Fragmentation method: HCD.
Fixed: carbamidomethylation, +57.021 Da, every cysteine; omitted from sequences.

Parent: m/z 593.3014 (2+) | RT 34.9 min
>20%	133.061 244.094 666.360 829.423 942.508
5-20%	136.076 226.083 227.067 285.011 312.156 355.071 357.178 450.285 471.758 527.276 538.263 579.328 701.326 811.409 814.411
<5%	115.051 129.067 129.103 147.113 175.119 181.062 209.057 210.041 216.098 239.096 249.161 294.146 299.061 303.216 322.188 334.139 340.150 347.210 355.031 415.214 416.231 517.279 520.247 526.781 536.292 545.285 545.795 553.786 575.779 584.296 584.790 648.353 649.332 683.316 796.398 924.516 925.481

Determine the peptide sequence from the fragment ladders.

The precursor at m/z 593.3014, charge 2+, has a neutral mass of 1184.588 Da.

For the y series, read from the C-terminus and start from water plus a proton (19.018):
y1 147.113: +128.095 = K
y2 303.216: +156.103 = R
y3 450.285: +147.069 = F
y4 579.328: +129.043 = E
y5 666.360: +87.032 = S
y6 829.423: +163.063 = Y
y7 942.508: +113.085 = L/I
Taking the last y ion from MH+ leaves 243.09 = a gap that may be D + Q, or E + N, or G + W (this step gives no order)

b-ion series, N-terminus onward, starting at 1.007 (a proton):
b2 244.094: +243.087 = a gap that may be D + Q, or E + N, or G + W (this step gives no order)
b3 357.178: +113.084 = L/I
b4 520.247: +163.069 = Y

Combined: <gap 243.087>LYSEFRK. These steps give only the mass of each gap. Mass does not tell L from I, so L stands for either.

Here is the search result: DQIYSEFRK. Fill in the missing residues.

DQ weighs 243.086, for the gap of 243.087.
The whole peptide comes to 1184.583 Da, against 1184.588 measured.

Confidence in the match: high
Explained peaks:
147.113,y1
303.216,y2
450.285,y3
579.328,y4
666.360,y5
829.423,y6
415.214,y6++
942.508,y7
471.758,y7++
244.094,b2
357.178,b3
520.247,b4
129.103,y1-H2O
648.353,y5-H2O
649.332,y5-NH3
811.409,y6-H2O
925.481,y7-NH3
526.781,y8-H2O++
527.276,y8-NH3++
226.083,b2-H2O
227.067,b2-NH3
340.150,b3-NH3
216.098,a2
584.296,parent-H2O++
584.790,parent-NH3++
136.076,imm. Y